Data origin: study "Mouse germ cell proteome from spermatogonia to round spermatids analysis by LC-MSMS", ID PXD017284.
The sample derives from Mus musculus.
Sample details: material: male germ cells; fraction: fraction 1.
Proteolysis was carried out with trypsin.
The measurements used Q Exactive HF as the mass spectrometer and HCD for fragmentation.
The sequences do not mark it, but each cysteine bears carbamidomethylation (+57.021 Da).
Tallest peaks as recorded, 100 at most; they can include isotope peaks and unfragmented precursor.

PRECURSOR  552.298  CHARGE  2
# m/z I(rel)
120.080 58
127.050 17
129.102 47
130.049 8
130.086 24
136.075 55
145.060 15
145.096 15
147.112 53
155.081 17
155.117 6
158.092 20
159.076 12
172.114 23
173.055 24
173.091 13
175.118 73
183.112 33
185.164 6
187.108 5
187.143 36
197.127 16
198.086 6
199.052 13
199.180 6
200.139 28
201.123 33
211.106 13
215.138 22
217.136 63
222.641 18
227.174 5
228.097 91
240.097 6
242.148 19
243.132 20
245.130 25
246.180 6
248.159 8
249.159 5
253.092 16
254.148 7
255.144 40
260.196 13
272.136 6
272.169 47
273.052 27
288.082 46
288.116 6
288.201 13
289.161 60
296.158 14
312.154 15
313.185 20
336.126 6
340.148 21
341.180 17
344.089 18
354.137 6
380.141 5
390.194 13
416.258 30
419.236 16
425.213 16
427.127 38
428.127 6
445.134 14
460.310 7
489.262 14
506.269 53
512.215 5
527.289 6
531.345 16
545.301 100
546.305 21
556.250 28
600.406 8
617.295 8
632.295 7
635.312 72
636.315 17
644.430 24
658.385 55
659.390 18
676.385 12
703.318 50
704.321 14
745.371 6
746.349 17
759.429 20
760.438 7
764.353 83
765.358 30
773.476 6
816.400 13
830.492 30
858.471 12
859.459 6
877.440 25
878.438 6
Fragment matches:
* 129.10 = y1-H2O
* 130.09 = y1-NH3
* 145.06 = a2
* 147.11 = y1
* 173.06 = b2
* 260.20 = y2
* 460.31 = y4
* 531.35 = y5
* 644.43 = y6
* 773.48 = y7
* 830.49 = y8
Best hit: GDTGEIASLLK - very likely, 90%
Elemental formula: C47H82N12O18
Calculated mass: 1102.5870 Da
Matched intensity: 11%
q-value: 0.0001
Protein: NGFI-A-binding protein 2 (Nab2, Q61127)
Protein positions: 259-269
Precursor neutral mass: 1102.581 Da